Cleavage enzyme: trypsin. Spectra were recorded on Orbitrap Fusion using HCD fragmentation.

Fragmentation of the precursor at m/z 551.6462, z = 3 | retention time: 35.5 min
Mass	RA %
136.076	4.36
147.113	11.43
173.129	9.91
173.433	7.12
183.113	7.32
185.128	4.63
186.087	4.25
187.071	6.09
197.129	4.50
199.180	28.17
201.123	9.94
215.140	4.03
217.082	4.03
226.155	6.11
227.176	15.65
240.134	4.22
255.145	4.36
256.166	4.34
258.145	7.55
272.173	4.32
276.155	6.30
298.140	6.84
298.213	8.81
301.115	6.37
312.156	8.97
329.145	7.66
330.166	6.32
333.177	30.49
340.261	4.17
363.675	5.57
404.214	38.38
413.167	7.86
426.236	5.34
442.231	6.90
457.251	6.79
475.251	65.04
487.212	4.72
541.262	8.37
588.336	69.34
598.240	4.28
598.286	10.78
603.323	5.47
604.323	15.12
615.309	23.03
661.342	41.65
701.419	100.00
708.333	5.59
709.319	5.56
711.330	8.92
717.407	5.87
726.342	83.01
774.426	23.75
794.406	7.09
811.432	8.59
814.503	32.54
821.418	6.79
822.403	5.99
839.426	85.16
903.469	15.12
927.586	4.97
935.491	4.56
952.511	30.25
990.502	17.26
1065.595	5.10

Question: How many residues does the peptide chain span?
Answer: Peptide length = 16 residues.

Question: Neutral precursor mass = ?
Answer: 1651.917 Da. Working: subtract the proton mass 1.00728 from the m/z, then multiply by 3.

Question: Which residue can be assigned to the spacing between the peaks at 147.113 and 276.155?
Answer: The difference is 129.042, which corresponds to glutamate (E), residue mass 129.043.

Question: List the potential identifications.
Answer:
#1 KPAEDGQLIILAAGEK - confident

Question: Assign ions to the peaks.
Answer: 147.113: y1, 185.128: internal-LA, 186.087: internal-GQ, 187.071: internal-GE, 199.180: internal-LI-CO, 226.155: b2, 227.176: internal-LI, 256.166: internal-LAA, 258.145: y2-H2O, 276.155: y2, 298.140: internal-PAE, 298.213: internal-ILA, 301.115: internal-DGQ, 329.145: internal-AAGE, 333.177: y3, 340.261: internal-LII, 363.675: b7^2, 404.214: y4, 413.167: internal-PAED, 426.236: b4, 475.251: y5, 541.262: b5, 588.336: y6, 598.286: b6, 701.419: y7, 708.333: b7-H2O, 709.319: b7-NH3, 726.342: b7, 811.432: a8, 814.503: y8, 821.418: b8-H2O, 822.403: b8-NH3, 839.426: b8, 927.586: y9, 935.491: b9-NH3, 952.511: b9, 1065.595: b10

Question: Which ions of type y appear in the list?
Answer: y1, y2, y3, y4, y5, y6, y7, y8 and y9.

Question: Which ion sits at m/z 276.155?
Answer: At m/z 276.155 the ion is y2, which denotes the last 2 residues (EK), charge 1+.